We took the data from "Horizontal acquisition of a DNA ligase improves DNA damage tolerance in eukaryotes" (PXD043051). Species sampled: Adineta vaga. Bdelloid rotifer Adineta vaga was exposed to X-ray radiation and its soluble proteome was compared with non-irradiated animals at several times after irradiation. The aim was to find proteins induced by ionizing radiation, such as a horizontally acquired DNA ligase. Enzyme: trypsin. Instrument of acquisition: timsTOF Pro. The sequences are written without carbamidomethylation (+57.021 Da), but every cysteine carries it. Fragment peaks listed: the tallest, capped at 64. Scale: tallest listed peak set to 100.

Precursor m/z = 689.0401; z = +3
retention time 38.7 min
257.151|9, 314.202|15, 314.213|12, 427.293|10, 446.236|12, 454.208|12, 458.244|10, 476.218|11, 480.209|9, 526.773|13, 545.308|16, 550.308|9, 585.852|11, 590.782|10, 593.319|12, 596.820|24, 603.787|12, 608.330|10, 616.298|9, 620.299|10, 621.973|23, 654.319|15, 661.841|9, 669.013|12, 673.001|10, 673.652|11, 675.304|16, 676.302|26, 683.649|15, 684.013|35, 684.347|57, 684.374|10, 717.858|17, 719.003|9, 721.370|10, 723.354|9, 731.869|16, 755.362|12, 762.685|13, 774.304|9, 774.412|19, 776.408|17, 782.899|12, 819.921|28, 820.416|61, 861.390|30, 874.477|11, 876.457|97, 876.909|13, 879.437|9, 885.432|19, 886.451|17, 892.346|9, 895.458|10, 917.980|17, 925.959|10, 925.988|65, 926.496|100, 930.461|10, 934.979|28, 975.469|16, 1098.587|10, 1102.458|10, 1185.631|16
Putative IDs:
1. TIVISTQHSPQVTQEQLR - 0.99
Molecular formula: C88H149N27O30
Monoisotopic mass: 2064.0964 Da
Error: +1.0 ppm
Matched intensity: 37%
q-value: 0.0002
Termini: one end was not made by the enzyme
What each peak is:
257.151|9 (?), 314.202|15 (b3), 314.213|12 (?), 427.293|10 (b4), 446.236|12 (?), 454.208|12 (int(STQH)), 458.244|10 (?), 476.218|11 (?), 480.209|9 (?), 526.773|13 (?), 545.308|16 (y4), 550.308|9 (?), 585.852|11 (?), 590.782|10 (?), 593.319|12 (y10(2+)), 596.820|24 (b11(2+)), 603.787|12 (?), 608.330|10 (?), 616.298|9 (?), 620.299|10 (?), 621.973|23 (?), 654.319|15 (?), 661.841|9 (y11(2+)), 669.013|12 (?), 673.001|10 (?), 673.652|11 (?), 675.304|16 (?), 676.302|26 (?), 683.649|15 (?), 684.013|35 (?), 684.347|57 (?), 684.374|10 (?), 717.858|17 (?), 719.003|9 (?), 721.370|10 (?), 723.354|9 (?), 731.869|16 (?), 755.362|12 (?), 762.685|13 (?), 774.304|9 (?), 774.412|19 (y6), 776.408|17 (y13(2+)), 782.899|12 (?), 819.921|28 (y14(2+)), 820.416|61 (?), 861.390|30 (?), 874.477|11 (?), 876.457|97 (y15(2+)), 876.909|13 (?), 879.437|9 (?), 885.432|19 (?), 886.451|17 (?), 892.346|9 (?), 895.458|10 (?), 917.980|17 (?), 925.959|10 (?), 925.988|65 (y16(2+)), 926.496|100 (y16(2+) M+1), 930.461|10 (?), 934.979|28 (?), 975.469|16 (?), 1098.587|10 (y9), 1102.458|10 (?), 1185.631|16 (y10)